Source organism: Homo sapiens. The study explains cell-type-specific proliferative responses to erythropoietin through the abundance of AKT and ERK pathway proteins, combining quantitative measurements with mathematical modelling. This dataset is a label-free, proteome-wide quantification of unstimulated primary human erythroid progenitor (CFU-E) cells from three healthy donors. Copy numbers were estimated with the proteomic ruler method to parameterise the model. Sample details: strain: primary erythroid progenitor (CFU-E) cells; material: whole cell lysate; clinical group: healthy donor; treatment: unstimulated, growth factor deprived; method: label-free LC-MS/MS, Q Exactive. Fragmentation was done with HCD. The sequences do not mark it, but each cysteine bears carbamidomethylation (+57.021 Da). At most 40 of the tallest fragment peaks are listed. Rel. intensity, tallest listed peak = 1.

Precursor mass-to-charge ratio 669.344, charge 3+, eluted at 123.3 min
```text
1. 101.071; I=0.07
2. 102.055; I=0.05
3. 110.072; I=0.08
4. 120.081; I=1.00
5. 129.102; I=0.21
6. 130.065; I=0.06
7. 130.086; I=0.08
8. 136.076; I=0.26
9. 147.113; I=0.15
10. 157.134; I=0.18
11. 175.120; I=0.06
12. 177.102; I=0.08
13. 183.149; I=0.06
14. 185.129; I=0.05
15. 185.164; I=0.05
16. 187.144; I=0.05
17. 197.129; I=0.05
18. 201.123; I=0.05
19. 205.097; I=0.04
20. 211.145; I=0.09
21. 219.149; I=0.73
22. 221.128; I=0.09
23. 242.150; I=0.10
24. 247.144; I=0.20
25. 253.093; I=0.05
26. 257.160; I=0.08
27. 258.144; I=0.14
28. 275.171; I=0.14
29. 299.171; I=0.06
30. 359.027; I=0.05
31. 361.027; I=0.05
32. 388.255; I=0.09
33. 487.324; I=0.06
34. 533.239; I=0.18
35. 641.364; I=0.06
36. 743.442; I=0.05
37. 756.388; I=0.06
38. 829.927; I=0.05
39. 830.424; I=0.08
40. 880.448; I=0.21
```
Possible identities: {"FVTFDDHDSVDKIVIQK": "very strong, 99%"}
Share of listed intensity explained: 70%
Ions assigned: immonium Q = 101.07, immonium H = 110.07, immonium F = 120.08, y1-H2O = 129.10, y1-NH3 = 130.09, y1 = 147.11, internal VT = 201.12, a2 = 219.15, internal IQ = 242.15, b2 = 247.14, internal DH = 253.09, y2-H2O = 257.16, y2-NH3 = 258.14, y2 = 275.17, y3 = 388.26, y4 = 487.32, y11^2 = 641.36, y13^2 = 756.39, y14^2 = 829.93, y14^2+i = 830.42, y15^2 = 880.45